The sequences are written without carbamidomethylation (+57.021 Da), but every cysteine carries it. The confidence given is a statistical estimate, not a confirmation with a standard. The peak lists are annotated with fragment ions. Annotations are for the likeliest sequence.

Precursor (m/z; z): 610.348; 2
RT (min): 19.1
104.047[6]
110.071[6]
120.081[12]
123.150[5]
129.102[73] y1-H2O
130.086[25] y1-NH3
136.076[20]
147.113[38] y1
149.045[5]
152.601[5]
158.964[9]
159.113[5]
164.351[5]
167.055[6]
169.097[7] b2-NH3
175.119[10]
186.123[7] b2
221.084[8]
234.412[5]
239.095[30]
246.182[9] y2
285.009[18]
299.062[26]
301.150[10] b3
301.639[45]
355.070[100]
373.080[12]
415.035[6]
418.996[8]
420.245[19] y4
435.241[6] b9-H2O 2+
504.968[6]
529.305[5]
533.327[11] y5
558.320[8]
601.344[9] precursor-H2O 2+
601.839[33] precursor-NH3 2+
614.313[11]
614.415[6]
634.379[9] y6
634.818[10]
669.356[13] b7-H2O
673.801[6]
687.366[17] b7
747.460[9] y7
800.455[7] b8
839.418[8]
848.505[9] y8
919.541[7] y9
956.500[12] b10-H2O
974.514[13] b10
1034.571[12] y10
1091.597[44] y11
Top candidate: KGDATLTISSVK
Confidence: high
PTMs: none
Elemental formula: C52H94N14O19
Theoretical neutral mass: 1218.6820 Da
Source protein: Uncharacterized protein LOC108704227 (LOC108704227, A0A8J0U4U7)
Observed mass: 1218.681 Da
Order taken from the database: none

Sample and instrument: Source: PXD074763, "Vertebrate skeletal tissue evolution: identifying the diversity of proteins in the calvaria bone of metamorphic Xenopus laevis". Sample: Xenopus laevis. The sample: material: calvaria bone (frontoparietal); time: stage NF60 (metamorphic tadpole). Peptides were produced with trypsin as the protease. Instrument: Q Exactive HF-X; fragmentation: HCD.